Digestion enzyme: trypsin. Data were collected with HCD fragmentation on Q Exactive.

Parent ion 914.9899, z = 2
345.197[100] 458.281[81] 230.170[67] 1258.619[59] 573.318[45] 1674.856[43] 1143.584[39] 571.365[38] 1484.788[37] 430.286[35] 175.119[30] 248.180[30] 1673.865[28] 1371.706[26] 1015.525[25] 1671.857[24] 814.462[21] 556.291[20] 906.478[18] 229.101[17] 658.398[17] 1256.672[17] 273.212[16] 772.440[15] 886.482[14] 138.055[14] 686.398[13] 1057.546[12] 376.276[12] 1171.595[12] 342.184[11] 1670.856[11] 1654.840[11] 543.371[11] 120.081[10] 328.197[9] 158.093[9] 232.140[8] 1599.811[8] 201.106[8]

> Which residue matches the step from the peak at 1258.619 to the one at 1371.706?
A difference of 113.087 is observed; it matches leucine or isoleucine (L/I), residue mass 113.084.

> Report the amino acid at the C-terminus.
R (arginine).

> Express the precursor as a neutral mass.
The calculation (m/z − 1.00728) × 2 returns 1827.965 Da.

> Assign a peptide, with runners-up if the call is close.
[+229.1629]-DLISNNEQLPMLGR, probability 0.99

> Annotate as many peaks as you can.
{"158.093": "y1-NH3", "175.119": "y1", "201.106": "int. PM-CO", "229.101": "int. PM", "230.170": "tag ion", "232.140": "y2", "328.197": "y3-NH3", "342.184": "int. LPM", "345.197": "b1", "430.286": "a2", "458.281": "b2", "543.371": "a3", "556.291": "y5-NH3", "571.365": "b3", "573.318": "y5", "658.398": "b4", "686.398": "y6", "772.440": "b5", "814.462": "y7", "886.482": "b6", "906.478": "parent-NH3^2", "1015.525": "b7", "1057.546": "y9", "1143.584": "b8", "1171.595": "y10", "1256.672": "b9", "1258.619": "y11", "1371.706": "y12"}

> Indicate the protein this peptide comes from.
HLA class II histocompatibility antigen gamma chain (CD74, P04233), residues 22 to 35.